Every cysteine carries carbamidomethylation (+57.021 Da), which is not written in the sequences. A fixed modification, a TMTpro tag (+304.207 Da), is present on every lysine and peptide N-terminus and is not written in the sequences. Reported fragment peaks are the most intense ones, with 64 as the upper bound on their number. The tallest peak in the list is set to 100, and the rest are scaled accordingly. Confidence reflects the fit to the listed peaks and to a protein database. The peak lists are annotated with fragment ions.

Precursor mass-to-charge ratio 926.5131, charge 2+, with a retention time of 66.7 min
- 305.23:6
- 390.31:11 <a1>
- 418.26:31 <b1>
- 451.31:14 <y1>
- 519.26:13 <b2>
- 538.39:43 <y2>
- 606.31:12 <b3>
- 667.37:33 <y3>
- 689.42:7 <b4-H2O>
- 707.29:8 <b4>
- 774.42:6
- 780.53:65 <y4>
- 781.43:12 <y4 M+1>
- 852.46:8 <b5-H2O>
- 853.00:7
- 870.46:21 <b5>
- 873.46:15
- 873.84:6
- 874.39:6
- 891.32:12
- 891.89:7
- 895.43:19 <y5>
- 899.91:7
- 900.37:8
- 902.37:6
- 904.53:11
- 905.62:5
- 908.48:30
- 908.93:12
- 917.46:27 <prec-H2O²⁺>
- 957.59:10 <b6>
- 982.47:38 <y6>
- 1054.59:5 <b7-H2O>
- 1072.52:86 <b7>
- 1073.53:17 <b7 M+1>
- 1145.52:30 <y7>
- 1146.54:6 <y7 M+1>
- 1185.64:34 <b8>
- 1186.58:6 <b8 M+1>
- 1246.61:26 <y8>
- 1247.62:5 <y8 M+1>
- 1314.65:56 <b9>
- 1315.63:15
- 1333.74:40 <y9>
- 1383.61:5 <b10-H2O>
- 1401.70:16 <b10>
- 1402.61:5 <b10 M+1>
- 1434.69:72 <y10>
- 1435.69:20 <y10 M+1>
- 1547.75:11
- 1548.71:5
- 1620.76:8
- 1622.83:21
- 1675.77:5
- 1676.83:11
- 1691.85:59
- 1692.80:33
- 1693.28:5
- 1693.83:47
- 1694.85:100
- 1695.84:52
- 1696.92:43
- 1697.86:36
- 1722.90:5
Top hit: LTSTYSDIESK, high
Mods: only the fixed ones
Precursor mass error: -0.3 ppm
Measured neutral mass: 1851.012 Da
Cleavage: one end was not made by the enzyme

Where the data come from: The sample derives from Streptomyces formicae. Digested with trypsin. For these measurements the instrument was Orbitrap Eclipse and fragmentation was done by CID. Fragments were measured at unit resolution, so match them within 0.5 m/z.